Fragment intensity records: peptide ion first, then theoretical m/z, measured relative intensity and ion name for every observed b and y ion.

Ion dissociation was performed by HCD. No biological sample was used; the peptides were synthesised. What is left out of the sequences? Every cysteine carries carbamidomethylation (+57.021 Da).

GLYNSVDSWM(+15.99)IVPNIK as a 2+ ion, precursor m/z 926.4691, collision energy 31
147.1128=3.6% y1
171.1128=1.0% b2
260.1969=4.2% y2
334.1761=3.7% b3
374.2398=2.8% y3
448.2191=1.8% b4
471.2926=100.0% y4
535.2511=2.8% b5
570.3610=15.6% y5
634.3195=1.0% b6
683.4450=4.8% y6
749.3464=1.0% b7
830.4804=6.2% y7
1016.5598=6.5% y8
1103.5918=6.6% y9
1169.4932=0.7% b10
1218.6188=19.2% y10
1282.5773=0.6% b11
1317.6871=6.8% y11
1381.6456=0.9% b12
1404.7191=5.7% y12
1518.7621=2.7% y13

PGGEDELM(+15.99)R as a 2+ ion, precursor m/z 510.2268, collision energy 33
155.0815=42.9% b2
175.1190=14.6% y1
212.1030=18.1% b3
322.1544=6.0% y2
340.1576=0.8% y5++
341.1456=19.5% b4
435.2384=12.1% y3
456.1725=21.4% b5
461.7004=0.8% y8++
564.2810=21.3% y4
585.2151=3.2% b6
679.3079=21.9% y5
698.2991=2.9% b7
808.3505=5.6% y6
845.3345=0.9% b8
865.3720=33.2% y7
922.3935=100.0% y8

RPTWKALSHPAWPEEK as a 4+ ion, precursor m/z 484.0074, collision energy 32
147.1128=46.6% y1
251.6290=2.7% y4++
254.1611=12.8% b2
276.1554=24.5% y2
355.2088=8.9% b3
359.8699=6.1% b9+++
370.7137=7.3% b6++
405.1980=3.8% y3
415.8999=10.4% b11+++
428.7136=44.4% y7++
477.9263=12.0% b12+++
497.2431=11.7% y8++
502.2508=53.4% y4
510.2773=7.4% b13+++
539.3013=100.0% b9++
541.2881=29.2% b4
587.8276=73.2% b10++
596.3057=2.7% b15+++
597.3011=9.0% y10++
623.3462=26.2% b11++
632.8196=29.4% y11++
669.3831=13.1% b5
688.3301=32.6% y5
696.8671=4.8% y12++
716.3859=22.4% b12++
740.4202=3.2% b6
759.3672=19.0% y6
829.4335=3.6% b14++
853.5043=2.6% b7
856.4199=29.4% y7